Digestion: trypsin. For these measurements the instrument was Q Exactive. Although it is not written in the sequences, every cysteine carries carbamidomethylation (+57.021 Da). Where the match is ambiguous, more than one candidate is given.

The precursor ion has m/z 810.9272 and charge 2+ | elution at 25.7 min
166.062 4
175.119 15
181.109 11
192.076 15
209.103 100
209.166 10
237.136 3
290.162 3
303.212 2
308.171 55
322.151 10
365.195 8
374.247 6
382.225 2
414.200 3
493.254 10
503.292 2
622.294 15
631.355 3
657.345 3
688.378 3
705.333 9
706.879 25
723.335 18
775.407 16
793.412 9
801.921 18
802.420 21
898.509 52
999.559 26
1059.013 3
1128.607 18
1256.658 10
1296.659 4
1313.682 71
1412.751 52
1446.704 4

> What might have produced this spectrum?
1. AHVGQETPLGQEAKR, probability 0.99

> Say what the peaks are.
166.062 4 ?
175.119 15 y1
181.109 11 a2
192.076 15 ?
209.103 100 b2
209.166 10 ?
237.136 3 internal HV
290.162 3 b3-18
303.212 2 y2
308.171 55 b3
322.151 10 ?
365.195 8 b4
374.247 6 y3
382.225 2 ?
414.200 3 internal VGQE
493.254 10 b5
503.292 2 y4
622.294 15 b6
631.355 3 y5
657.345 3 y12^2+
688.378 3 y6
705.333 9 b7-18
706.879 25 y13^2+
723.335 18 b7
775.407 16 y14^2+
793.412 9 ?
801.921 18 precursor-18^2+
802.420 21 precursor-17^2+
898.509 52 y8
999.559 26 y9
1059.013 3 ?
1128.607 18 y10
1256.658 10 y11
1296.659 4 y12-17
1313.682 71 y12
1412.751 52 y13
1446.704 4 ?

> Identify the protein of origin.
Adenylate kinase (adk, A0A9R0NRA5), residues 38 to 52.

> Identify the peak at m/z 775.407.
It is y14^2+ at m/z 775.407: the last 14 residues (HVGQETPLGQEAKR), charge 2+.

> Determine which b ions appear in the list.
b2, b3, b4, b5, b6 and b7.

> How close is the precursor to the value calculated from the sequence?
m/z (calc) = 810.9263; error = +1.2 ppm.